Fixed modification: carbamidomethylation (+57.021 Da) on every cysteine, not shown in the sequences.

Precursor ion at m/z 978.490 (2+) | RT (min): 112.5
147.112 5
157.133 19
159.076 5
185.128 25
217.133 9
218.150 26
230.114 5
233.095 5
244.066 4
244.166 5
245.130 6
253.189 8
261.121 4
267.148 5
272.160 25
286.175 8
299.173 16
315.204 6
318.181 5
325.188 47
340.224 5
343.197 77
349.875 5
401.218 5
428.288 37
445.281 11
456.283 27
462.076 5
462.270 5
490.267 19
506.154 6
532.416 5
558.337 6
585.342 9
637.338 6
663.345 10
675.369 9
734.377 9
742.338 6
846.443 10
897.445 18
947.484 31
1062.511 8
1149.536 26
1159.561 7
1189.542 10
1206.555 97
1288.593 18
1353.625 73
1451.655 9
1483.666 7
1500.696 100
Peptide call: AITGIFFGSDTGNTENIAK
How sure: 0.99
Modifications: none | Calculated monoisotopic mass: 1954.9636 Da | Intensity explained: 79% | Source protein: Flavodoxin 1 (fldA, P61951) | Residues: 2-20 | Stretches of unproven order: A1-I2, G12-N13, T14-E15, N16-I17
Annotated peaks:
147.112  y1
157.133  a2
159.076  int TG
185.128  b2
218.150  y2
272.160  int ITG
286.175  b3
299.173  int NIA
315.204  a4
318.181  int GIF
325.188  b4-H2O
343.197  b4
428.288  a5
445.281  y4
456.283  b5
585.342  b6-H2O
675.369  y6
742.338  y14-NH3²⁺
846.443  y8
947.484  y9
1062.511  y10
1149.536  y11
1189.542  y12-NH3
1206.555  y12
1353.625  y13
1483.666  y14-NH3
1500.696  y14

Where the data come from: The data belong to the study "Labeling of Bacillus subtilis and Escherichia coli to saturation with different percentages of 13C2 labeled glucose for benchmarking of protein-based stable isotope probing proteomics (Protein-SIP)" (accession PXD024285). The study covers Escherichia coli and Bacillus subtilis subsp. subtilis 6051-HGW. Experimental condition: strain: K12; material: cells; medium: M9 minimal medium with glucose; treatment: glucose-2-13C labeling; dose: 0% 13C2 glucose (natural abundance). The protein sample was treated with trypsin for digestion. Recorded with HCD fragmentation (instrument: Q Exactive Plus).